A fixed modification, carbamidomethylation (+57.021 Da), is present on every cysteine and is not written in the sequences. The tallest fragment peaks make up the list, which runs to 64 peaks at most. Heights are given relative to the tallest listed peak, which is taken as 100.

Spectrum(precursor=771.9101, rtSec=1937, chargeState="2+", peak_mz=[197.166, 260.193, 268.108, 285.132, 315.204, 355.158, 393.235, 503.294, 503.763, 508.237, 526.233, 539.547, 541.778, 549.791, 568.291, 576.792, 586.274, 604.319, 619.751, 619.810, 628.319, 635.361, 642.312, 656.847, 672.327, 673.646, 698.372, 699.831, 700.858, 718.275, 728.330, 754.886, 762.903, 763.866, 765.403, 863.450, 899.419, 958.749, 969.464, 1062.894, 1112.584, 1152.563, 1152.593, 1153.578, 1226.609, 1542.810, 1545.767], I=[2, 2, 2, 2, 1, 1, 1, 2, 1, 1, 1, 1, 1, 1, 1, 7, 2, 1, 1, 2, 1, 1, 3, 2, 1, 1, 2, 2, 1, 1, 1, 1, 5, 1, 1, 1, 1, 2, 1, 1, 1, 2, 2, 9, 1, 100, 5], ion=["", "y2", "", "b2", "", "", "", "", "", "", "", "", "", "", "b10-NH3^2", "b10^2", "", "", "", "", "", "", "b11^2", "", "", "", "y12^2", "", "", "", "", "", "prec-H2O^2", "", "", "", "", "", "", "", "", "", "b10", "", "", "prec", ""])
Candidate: FHTERPEALAMLK - probable, 90%
Mods: none
Mass error: +2.1 ppm
Matched intensity: 67%
Bonds covered: 4 of 12
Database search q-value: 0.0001
From protein: Tryptophan 2,3-dioxygenase (kynA, Q9A4E8)
Organism: Caulobacter vibrioides

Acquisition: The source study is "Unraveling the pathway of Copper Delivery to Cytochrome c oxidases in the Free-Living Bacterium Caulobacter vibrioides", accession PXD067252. The sample was prepared from Caulobacter vibrioides NA1000. Experimental condition: strain: NA1000; material: whole cells. Proteolysis was carried out with trypsin. The peptides were measured on timsTOF Pro.